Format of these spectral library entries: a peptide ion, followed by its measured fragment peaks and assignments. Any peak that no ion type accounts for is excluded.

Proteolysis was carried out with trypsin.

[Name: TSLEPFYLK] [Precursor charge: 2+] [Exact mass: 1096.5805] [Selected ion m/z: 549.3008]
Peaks
189.085(34) "b2"
277.151(12) "y4-17(2+)"
284.160(100) "b3-18"
408.194(51) "int(PFY)"
423.258(22) "y3"
570.328(13) "y4"
667.383(84) "y5"
796.436(22) "y6"
//
Certainty: 0.99

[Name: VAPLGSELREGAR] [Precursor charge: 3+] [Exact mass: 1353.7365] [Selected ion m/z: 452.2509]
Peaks
303.173(8) "y3"
351.205(10) "y6(2+)"
395.551(33) "y11(3+)"
459.242(11) "y8(2+)"
487.751(74) "y9(2+)"
518.274(13) "b10-17(2+)"
544.291(100) "y10(2+)"
571.295(9) "y5-17"
584.316(8) "y11-17(2+)"
592.828(48) "y11(2+)"
628.348(10) "y12(2+)"
684.386(14) "y6-17"
957.476(11) "y9-17"
//
Certainty: 0.99